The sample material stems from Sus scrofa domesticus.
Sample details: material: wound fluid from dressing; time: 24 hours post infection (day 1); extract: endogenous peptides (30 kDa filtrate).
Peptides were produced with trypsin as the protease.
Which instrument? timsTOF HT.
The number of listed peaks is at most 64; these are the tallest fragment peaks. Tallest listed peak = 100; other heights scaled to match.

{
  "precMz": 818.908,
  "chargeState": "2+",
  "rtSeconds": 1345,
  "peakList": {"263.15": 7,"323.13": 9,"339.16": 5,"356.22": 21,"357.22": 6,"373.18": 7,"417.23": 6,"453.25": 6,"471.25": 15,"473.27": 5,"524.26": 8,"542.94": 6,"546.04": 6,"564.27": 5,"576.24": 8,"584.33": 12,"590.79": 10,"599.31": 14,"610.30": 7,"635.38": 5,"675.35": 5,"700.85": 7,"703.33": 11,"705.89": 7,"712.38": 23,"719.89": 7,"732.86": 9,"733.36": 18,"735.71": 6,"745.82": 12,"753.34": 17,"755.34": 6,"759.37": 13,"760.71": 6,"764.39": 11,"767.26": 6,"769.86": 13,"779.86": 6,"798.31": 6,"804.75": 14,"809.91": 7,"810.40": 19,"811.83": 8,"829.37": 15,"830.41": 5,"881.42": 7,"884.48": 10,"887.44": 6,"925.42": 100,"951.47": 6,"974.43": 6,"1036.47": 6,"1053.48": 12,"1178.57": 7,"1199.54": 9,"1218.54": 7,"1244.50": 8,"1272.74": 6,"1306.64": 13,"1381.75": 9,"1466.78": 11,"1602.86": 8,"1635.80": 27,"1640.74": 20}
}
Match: LLELDQPPKADEDPG
Chance of being right: 70%
Alternatives: another sequence or form 30%
Measured neutral mass: 1635.801 Da
Peak labels: y9 = 925.42 | b6 = 712.38 | b3 = 356.22 | precursor-NH3++ = 810.40 | b5 = 584.33 | y10 = 1053.48 | b13++ = 732.86 | y11-NH3++ = 576.24 | precursor-H2O++ = 809.91 | y10-NH3 = 1036.47 | b12++ = 675.35